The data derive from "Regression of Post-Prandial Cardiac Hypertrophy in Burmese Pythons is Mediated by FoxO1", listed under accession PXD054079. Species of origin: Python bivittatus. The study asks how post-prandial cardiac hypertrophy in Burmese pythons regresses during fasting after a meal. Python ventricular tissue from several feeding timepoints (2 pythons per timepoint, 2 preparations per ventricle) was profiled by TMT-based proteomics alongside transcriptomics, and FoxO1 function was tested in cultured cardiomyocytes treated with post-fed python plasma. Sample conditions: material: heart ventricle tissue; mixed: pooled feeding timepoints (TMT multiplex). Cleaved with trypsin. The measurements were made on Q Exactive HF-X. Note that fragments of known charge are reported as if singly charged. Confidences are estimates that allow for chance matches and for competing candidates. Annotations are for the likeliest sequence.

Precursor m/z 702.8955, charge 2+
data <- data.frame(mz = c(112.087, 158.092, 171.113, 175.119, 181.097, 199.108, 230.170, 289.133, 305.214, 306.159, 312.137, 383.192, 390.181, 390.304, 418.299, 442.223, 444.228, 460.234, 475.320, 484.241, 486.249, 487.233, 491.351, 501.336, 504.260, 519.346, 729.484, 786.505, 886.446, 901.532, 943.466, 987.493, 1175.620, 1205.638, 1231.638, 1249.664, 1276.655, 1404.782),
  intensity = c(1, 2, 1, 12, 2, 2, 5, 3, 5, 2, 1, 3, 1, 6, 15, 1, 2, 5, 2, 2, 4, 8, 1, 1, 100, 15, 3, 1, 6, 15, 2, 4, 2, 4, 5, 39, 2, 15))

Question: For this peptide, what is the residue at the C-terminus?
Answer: Arginine (R)

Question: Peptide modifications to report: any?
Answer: Yes, this peptide carries a TMTpro tag on the N-terminus.

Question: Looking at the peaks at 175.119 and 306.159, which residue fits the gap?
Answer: The peaks are 131.040 apart, matching methionine (M) with residue mass 131.040.

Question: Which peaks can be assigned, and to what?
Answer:
ion	m/z
imm. R-NH3	112.09
y1-NH3	158.09
internal IG	171.11
y1	175.12
internal TP-H2O	181.10
internal TP	199.11
y2-NH3	289.13
intact tag	305.21
y2	306.16
internal PIGD	383.19
y3-NH3	390.18
a1	390.30
b1	418.30
y4-H2O	486.25
y4-NH3	487.23
a2	491.35
b2-H2O	501.34
y4	504.26
b2	519.35
b4	729.48
b5	786.51
y8	886.45
b6	901.53
y9	987.49
p	1404.78

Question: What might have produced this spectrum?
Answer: [TMTpro]-LTPIGDPTMR [99%]